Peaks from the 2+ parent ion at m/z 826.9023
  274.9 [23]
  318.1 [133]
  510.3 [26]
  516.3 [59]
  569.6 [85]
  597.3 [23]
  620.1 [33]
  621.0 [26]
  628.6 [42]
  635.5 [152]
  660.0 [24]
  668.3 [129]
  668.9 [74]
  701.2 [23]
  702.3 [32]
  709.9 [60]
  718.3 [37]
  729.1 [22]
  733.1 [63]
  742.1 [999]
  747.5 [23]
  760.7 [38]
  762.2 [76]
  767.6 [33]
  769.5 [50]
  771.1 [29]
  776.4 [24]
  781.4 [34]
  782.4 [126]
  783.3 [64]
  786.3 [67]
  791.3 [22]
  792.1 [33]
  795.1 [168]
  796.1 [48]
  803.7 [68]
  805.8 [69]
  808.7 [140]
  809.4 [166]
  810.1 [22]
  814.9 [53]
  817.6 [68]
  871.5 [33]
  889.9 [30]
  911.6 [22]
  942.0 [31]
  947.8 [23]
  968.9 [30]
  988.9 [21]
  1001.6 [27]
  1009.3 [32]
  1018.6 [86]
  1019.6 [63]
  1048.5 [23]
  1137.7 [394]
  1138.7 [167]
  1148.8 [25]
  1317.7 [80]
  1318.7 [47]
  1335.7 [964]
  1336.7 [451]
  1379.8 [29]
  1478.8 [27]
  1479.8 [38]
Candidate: AVM(ox)PTPEEFPYTVR - 0.99
Modifications: oxidation on M3
Chemical formula: C75H113N17O23S
Error: -0.9 ppm
Labelled peaks: 742.1 y(12) 2+, 1335.7 y(11), 1336.7 y(11) 13C, 1137.7 y(9), 1138.7 y(9) 13C, 635.5 y(5), 318.1 b(3), 668.3 y(11) 2+, 782.4 y(6), 1018.6 b(9), 569.6 y(9) 2+, 1317.7 y(11)-H2O, 783.3 y(6) 13C, 1019.6 b(9) 13C, 516.3 b(5), 620.1 y(10) 2+, 871.5 b(8), 1379.8 b(12), 1478.8 b(13), 911.6 y(7)

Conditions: The sample: run type: fraction series; organism: Methanosaeta and Candidatus Velamenicoccus archaeovorus (enrichment culture); material: cells; medium: methanogenic medium with limonene as carbon source; fraction: gel slice 02. Digestion: trypsin. Acquisition: CID on LTQ Orbitrap Velos. Fragment masses are of low resolution, good to about 0.5 m/z.